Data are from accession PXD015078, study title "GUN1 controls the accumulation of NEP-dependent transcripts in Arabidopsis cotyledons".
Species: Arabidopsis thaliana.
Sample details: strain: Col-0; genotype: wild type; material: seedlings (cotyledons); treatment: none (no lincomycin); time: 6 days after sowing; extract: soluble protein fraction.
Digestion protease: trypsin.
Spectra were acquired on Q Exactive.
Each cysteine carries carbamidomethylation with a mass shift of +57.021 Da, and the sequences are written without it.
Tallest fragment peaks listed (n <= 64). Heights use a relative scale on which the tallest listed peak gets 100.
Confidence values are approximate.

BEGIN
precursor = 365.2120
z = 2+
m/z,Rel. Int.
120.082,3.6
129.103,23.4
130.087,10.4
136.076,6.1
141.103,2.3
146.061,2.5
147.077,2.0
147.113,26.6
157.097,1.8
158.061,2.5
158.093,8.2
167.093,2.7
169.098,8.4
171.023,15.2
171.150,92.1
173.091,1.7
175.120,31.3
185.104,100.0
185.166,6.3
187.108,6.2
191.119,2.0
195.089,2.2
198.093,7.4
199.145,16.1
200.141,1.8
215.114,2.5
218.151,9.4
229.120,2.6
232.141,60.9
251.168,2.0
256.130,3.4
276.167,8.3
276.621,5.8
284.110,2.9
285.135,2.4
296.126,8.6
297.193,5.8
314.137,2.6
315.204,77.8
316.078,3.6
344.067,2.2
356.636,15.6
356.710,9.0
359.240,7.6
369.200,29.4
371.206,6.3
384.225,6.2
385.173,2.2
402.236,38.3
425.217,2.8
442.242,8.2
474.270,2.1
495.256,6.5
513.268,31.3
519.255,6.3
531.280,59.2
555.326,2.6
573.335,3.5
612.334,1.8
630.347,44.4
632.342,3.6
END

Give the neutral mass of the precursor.
Take the m/z, subtract 1.00728, multiply what remains by 2, and you get 728.409 Da.

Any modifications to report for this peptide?
Negative.

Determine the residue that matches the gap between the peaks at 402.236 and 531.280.
A difference of 129.044 is observed; it matches glutamate (E), residue mass 129.043.

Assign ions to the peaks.
y1+ +K (147.113) | y2+ +A (218.151) | y3+ +P (315.204) | y4+ +S (402.236) | y5+ +E (531.280) | y6+ +V (630.347) | b2+ +VV (199.145) | y1-H2O+ (129.103) | y1-NH3+ (130.087) | y2-H2O+ (200.141) | y3-H2O+ (297.193) | y4-H2O+ (384.225) | y5-H2O+ (513.268) | y6-H2O+ (612.334) | a2+ (171.150) | internal PA-CO (141.103) | internal PA (169.098) | internal VE (229.120) | internal SPA (256.130) | internal ESP-H2O (296.126) | internal ESP (314.137) | internal ESPA (385.173)

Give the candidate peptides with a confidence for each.
VVESPAK
P(correct): 99%

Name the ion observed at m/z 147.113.
m/z 147.113 = y1+; the last residue (K), charge 1+.

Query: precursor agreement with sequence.
The theoretical value, m/z 365.2107, yields a relative error of +3.5 ppm.

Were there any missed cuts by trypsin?
No missed cleavages.

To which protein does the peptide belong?
Succinate--CoA ligase [ADP-forming] subunit alpha-1, mitochondrial (At5g08300, P68209), residues 324 to 330; number of other genes with the same peptide: 2.